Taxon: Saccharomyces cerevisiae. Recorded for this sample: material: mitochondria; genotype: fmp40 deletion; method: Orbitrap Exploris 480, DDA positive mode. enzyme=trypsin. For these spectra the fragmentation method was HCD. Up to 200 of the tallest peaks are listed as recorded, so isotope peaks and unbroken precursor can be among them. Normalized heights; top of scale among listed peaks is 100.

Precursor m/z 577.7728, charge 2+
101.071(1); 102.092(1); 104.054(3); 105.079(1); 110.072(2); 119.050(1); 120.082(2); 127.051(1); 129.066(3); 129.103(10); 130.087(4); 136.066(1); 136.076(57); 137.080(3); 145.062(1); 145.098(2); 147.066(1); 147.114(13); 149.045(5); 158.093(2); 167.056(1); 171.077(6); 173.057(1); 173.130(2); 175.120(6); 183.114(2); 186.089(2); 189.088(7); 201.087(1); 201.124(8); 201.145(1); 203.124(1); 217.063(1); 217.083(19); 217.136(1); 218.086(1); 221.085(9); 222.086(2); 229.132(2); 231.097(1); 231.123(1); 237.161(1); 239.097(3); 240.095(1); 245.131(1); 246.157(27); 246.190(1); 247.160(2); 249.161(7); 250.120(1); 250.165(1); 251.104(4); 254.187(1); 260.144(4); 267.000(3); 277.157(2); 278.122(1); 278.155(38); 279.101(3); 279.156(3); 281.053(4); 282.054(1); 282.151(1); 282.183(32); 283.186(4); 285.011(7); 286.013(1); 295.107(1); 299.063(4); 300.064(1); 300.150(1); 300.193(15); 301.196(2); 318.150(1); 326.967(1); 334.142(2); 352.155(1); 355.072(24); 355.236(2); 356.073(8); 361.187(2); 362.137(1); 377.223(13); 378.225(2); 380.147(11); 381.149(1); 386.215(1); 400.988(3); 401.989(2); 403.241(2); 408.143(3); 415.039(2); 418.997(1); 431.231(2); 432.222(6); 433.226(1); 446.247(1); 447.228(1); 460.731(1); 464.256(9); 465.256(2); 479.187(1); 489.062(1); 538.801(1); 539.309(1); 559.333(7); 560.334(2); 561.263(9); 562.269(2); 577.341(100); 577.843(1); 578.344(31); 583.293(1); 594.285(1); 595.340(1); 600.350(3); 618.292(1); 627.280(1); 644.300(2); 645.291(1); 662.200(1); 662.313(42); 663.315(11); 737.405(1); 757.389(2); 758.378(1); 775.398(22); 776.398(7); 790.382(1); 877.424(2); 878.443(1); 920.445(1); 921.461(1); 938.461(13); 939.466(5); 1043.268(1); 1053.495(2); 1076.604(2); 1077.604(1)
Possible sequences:
1) TDYLTEADAR - 0.99
PTMs: none
Monoisotopic mass: 1153.5251 Da
Share of listed intensity explained: 38%
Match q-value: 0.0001
Protein: Mitochondrial ATPase complex subunit ATP10 (ATP10, P18496)
Protein positions: 169-178
Organism: Saccharomyces cerevisiae
Order taken from the database: none
Fragment annotation: 136.076 = Y immonium; 137.080 = Y immonium M+1; 158.093 = y1-NH3; 175.120 = y1; 189.088 = a2; 201.087 = int. EA; 217.083 = b2; 218.086 = b2 M+1; 229.132 = y2-NH3; 231.097 = int. TE; 246.157 = y2; 247.160 = y2 M+1; 249.161 = int. YL-CO; 250.165 = int. YL-CO M+1; 251.104 = int. DY-CO; 277.157 = int. YL; 279.101 = int. DY; 352.155 = a3; 361.187 = y3; 362.137 = b3-H2O; 380.147 = b3; 381.149 = b3 M+1; 432.222 = y4; 433.226 = y4 M+1; 460.731 = y8-H2O++; 561.263 = y5; 562.269 = y5 M+1; 594.285 = b5; 644.300 = y6-H2O; 645.291 = y6-NH3; 662.313 = y6; 663.315 = y6 M+1; 757.389 = y7-H2O; 758.378 = y7-NH3; 775.398 = y7; 776.398 = y7 M+1; 920.445 = y8-H2O; 938.461 = y8; 939.466 = y8 M+1; 1053.495 = y9